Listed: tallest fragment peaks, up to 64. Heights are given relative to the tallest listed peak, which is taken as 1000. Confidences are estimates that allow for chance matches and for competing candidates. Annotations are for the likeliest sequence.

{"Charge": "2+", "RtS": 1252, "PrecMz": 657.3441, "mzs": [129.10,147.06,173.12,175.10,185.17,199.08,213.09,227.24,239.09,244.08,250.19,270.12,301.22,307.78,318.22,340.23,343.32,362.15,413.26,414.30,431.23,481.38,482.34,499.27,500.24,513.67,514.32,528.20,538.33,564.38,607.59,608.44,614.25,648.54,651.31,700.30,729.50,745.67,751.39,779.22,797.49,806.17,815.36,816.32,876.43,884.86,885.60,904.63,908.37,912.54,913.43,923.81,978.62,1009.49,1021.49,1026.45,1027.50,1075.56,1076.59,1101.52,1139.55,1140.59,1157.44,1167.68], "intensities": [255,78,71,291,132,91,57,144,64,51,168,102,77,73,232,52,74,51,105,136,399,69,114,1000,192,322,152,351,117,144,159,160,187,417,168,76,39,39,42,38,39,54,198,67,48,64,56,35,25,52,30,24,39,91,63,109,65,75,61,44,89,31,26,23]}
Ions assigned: {"y1+": 175.10, "y4+": 499.27, "y5+": 614.25, "y9+": 1026.45, "y9++": 513.67, "y10++": 564.38, "b7+": 700.30, "b8+": 815.36, "b11+": 1139.55, "y4-NH3+": 482.34, "y9-NH3+": 1009.49, "b3-H2O+": 270.12, "parent-H2O++": 648.54, "y4+ M+1": 500.24, "b8+ M+1": 816.32, "y9+ M+1": 1027.50, "b11+ M+1": 1140.59}
Best hit: VSTPSLDDPARR
Confidence: near certain
Also possible: none
Modified residues: none
Chemical formula: C54H92N18O20
Monoisotopic mass: 1312.6735 Da
Protein match: Phospholipid phosphatase-related protein type 3 (Plppr3, Q7TPB0)
Precursor neutral mass: 1312.674 Da

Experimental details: This sample is of Mus musculus origin. Recorded for this sample: strain: Swiss; material: brain synaptic membrane fraction; time: postnatal day 15; extract: co-immunoprecipitation, on-bead tryptic digest. Digestion: trypsin. The mass spectrometer used was Orbitrap Fusion, with HCD as the fragmentation method. Fragment m/z values are accurate only to about 0.5.